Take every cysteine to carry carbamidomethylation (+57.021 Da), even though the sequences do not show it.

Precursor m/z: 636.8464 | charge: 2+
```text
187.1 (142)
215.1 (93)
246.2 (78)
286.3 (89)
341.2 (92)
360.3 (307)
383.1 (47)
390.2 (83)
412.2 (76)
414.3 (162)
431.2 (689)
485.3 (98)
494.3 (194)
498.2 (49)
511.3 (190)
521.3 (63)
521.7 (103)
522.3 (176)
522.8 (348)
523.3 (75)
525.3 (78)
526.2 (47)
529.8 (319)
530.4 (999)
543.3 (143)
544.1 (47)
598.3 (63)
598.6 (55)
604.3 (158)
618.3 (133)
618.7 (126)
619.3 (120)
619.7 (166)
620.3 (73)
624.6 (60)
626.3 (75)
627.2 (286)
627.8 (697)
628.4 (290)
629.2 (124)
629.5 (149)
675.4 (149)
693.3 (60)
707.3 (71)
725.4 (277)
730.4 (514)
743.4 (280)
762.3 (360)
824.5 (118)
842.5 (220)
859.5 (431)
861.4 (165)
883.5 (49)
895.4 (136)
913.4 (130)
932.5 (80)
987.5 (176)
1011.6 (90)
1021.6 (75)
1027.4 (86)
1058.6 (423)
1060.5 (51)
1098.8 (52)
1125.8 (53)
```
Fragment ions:
  246.2 y2 +AR
  360.3 y3 +N
  431.2 y4 +A
  530.4 y5 +V
  730.4 y7 +TV
  859.5 y8 +E
  987.5 y9 +Q
  494.3 y9++
  1058.6 y10 +A
  529.8 y10++
  215.1 b2 +TL
  286.3 b3 +A
  414.3 b4 +Q
  543.3 b5 +E
  743.4 b7 +TV
  842.5 b8 +V
  913.4 b9 +A
  1098.8 b11 +NA
  525.3 b5-H2O
  626.3 b6-H2O
  725.4 b7-H2O
  824.5 b8-H2O
  187.1 a2
  627.8 p-H2O++
Best candidate: TLAQETVVANAR
Confidence in the match: very high
Modifications: none | Precursor mass error: -4.0 ppm | Matched intensity: 59% | Bond coverage: 9 of 11 | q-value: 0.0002

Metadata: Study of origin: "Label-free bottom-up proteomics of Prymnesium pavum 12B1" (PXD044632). Sample: Prymnesium parvum. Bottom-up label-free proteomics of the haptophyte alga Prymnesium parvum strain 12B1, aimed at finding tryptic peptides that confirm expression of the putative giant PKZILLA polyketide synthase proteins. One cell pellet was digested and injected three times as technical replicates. Digestion protease: trypsin. Instrument: Orbitrap Fusion, CID. MS2 resolution: low (0.5 m/z tolerance).